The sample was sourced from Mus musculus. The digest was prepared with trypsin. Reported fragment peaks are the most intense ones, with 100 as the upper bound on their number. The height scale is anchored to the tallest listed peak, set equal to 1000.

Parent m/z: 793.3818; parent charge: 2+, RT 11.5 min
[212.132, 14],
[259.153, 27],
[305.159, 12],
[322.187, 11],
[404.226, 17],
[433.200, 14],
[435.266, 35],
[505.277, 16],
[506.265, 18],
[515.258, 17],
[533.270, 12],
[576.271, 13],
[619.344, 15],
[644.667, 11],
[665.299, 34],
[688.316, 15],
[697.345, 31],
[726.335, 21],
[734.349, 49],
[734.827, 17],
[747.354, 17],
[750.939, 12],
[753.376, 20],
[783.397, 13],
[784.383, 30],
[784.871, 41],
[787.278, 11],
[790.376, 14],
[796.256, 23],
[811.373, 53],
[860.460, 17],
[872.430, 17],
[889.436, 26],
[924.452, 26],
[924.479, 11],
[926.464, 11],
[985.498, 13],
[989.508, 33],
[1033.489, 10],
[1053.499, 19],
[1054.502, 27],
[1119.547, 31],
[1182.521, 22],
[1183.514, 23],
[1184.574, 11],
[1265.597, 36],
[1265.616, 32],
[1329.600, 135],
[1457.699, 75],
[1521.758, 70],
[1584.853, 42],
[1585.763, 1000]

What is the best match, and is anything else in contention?
(cam)-AKFEELNM(ox)DLFR - 0.85 / none of these - 0.15

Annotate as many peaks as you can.
precursor = 1585.763, y10 = 1329.600, y11 = 1457.699, y6 = 811.373, precursor-NH3 2+ = 784.871, y3 = 435.266, y10 2+ = 665.299, precursor-H2O 2+ = 784.383, b7 = 889.436, y7 = 924.452, y9 = 1182.521, y8 = 1053.499, y7-CH4SO = 860.460, b4-H2O = 515.258, b3 = 404.226, a4 = 505.277, y2-NH3 = 305.159, b4 = 533.270, y2 = 322.187

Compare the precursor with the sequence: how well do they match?
Calc. m/z 793.3876, error -7.3 ppm.

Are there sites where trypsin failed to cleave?
Number missed: 1, directly after K2.